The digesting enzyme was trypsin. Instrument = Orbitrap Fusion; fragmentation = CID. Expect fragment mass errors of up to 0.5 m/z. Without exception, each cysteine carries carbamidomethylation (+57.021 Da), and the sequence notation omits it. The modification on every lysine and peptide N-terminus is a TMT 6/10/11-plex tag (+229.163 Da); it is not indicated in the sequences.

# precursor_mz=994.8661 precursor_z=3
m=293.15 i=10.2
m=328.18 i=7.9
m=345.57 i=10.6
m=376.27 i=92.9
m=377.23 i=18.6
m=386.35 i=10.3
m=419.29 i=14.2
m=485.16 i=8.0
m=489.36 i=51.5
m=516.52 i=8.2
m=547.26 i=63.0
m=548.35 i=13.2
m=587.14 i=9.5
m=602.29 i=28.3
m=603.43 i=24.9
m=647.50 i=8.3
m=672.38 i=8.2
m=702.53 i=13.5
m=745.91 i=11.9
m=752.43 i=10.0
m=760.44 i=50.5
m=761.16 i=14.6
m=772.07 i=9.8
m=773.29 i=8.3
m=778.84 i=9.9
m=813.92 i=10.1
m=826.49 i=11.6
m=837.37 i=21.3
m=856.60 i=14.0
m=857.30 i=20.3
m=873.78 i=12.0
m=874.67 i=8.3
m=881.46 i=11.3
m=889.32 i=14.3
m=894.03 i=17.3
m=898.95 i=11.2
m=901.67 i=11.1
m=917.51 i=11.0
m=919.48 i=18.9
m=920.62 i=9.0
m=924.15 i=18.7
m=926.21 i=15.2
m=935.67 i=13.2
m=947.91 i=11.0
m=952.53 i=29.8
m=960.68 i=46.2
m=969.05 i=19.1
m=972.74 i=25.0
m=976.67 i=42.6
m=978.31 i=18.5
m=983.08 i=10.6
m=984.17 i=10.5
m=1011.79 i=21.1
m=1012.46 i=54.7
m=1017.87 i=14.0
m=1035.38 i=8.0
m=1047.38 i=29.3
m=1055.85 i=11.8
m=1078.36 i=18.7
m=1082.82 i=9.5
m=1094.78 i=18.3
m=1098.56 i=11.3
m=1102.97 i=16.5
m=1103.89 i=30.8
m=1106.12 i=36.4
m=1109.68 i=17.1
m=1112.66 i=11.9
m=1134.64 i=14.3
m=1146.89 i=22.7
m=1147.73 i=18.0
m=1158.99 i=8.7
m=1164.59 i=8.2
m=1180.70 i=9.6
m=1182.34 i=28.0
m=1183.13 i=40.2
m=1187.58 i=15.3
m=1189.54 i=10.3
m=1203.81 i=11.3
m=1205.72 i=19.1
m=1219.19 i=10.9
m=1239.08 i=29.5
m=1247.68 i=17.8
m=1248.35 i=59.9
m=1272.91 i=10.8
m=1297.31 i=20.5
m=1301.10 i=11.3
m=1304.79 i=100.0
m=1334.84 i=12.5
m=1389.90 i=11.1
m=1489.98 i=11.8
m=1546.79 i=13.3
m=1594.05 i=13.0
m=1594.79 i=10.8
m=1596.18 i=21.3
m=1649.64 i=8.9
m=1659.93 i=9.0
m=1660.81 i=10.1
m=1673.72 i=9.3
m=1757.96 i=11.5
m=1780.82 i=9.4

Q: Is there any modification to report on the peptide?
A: No, there is none to report.

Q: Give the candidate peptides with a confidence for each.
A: AFVPQTNEAFCVWNESLSALLK (prob. 0.99)

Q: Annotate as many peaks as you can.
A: y4-H2O 2+ = 328.18; y1 = 376.27; y1 isotope = 377.23; b7-H2O 2+ = 485.16; y2 = 489.36; b3 = 547.26; b3 isotope = 548.35; y3 or y9 2+ = 602.29; y5 = 760.44; b13-H2O 2+ = 881.46; y13 2+ = 898.95; b14 2+ = 947.91; y7 = 960.68; b15 2+ = 1012.46; y16 2+ or b16 2+ = 1055.85; b8-H2O = 1098.56; b17-H2O 2+ = 1102.97; y17 2+ = 1106.12; b9 = 1187.58; y9 = 1203.81; b20 2+ = 1247.68; y10 = 1389.90

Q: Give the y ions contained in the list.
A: y1, y2, y5, y7, y9, y10, y13 and y17.

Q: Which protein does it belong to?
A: Activating signal cointegrator complex subunit 2 (PAPYR_3510, A0ABQ8UNR8), residues 39 to 60.